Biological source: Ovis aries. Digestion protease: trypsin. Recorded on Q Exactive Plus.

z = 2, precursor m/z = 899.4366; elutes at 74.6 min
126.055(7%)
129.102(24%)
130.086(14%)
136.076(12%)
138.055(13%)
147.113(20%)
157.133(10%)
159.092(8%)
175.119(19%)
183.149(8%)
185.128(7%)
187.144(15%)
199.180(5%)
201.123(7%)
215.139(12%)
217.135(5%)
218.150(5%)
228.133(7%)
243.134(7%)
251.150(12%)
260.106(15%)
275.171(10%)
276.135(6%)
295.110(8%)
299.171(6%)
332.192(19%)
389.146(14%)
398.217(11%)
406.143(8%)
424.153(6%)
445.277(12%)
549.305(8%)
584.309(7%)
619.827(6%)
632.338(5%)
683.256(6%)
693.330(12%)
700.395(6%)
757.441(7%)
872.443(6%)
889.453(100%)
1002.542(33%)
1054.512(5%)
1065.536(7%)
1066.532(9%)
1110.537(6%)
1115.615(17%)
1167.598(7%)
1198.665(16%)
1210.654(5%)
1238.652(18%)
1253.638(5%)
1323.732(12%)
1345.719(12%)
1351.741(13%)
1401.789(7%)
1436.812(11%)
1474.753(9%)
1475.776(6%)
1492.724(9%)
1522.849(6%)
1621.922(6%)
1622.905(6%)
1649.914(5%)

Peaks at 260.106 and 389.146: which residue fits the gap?
A gap of 129.040 fits glutamate (E), residue mass 129.043.

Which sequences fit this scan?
{"MQEFM(+15.99)ILPVGAENFR": "firm, 99%"}

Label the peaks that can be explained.
mz,ion
175.12,y1
228.13,int VGA
260.11,b2
389.15,b3
406.14,int EFM(+15.99)-H2O
424.15,int EFM(+15.99)
549.31,y10-H2O++
683.26,b5
693.33,y6
889.45,y8
1002.54,y9
1115.62,y10
1345.72,y12-CH4SO

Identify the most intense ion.
The ion y8 accounts for m/z 889.453: the last 8 residues (PVGAENFR), charge 1+.

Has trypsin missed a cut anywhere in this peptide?
Zero.

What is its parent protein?
phosphopyruvate hydratase (JEQ12_003735, A0A836A8M8), residues 182 to 196 (shared; other genes: 1).

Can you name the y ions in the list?
y1, y6, y8, y9 and y10.